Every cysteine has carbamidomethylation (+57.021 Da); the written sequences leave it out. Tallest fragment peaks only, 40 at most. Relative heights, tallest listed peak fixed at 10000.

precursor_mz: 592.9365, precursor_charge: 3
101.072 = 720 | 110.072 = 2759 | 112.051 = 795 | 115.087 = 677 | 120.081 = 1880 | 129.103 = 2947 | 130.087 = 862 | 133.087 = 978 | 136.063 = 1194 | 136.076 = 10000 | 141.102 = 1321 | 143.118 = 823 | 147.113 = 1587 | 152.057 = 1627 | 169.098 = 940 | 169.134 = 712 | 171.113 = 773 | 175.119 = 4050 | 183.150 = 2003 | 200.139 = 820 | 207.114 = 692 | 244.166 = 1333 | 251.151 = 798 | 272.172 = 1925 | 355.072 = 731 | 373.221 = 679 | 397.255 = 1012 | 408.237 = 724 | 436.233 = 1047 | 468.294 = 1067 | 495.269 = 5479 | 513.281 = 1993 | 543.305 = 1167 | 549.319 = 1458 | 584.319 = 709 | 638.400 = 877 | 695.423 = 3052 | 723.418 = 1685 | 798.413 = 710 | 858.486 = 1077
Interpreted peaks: nothing assigned
First choice: unidentified
Precursor neutral mass: 1775.788 Da

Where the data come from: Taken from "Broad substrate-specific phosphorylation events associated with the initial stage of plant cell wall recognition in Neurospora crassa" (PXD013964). Source organism: Neurospora crassa. Sample details: strain: FGSC 2489; genotype: wild type; medium: Vogel's salts, pre-grown on 2% sucrose; treatment: D-xylose; dose: 2 mM; time: 2 minute; extract: IMAC phosphopeptide enrichment. MS used: Q Exactive.